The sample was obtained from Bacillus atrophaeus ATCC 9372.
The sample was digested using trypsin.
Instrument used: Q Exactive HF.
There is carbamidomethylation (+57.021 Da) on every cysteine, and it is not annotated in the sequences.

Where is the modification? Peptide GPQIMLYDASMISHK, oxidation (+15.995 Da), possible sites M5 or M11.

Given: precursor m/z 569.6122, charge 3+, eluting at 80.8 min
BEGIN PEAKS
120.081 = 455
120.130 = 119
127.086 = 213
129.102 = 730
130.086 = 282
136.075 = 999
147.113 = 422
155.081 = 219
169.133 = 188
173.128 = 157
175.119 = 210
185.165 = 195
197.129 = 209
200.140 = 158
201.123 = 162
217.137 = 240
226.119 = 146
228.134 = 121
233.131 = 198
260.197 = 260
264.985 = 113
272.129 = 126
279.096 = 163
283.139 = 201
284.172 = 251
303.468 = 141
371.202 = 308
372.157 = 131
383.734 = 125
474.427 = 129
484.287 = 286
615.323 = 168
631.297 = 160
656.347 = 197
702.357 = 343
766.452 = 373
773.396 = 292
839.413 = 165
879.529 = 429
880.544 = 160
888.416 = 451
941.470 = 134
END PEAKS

M5 is the modified position, so the peptide reads GPQIM(+15.99)LYDASMISHK. For y6 at 702.357, y7 at 773.396 and y8 at 888.416, M5 gives a match and placement on M11 gives none.

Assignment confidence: firm, 99%
Peak identities: {"a2": 127.09, "y1-H2O": 129.10, "y1-NH3": 130.09, "imm Y": 136.08, "y1": 147.11, "b2": 155.08, "int. IS-CO": 173.13, "int. IS": 201.12, "int. PQ": 226.12, "int. YD": 279.10, "b3": 283.14, "y2": 284.17, "y3": 371.20, "y4": 484.29, "y5": 615.32, "b6": 656.35, "y6": 702.36, "y7": 773.40, "y8": 888.42, "b9-CH4SO": 941.47}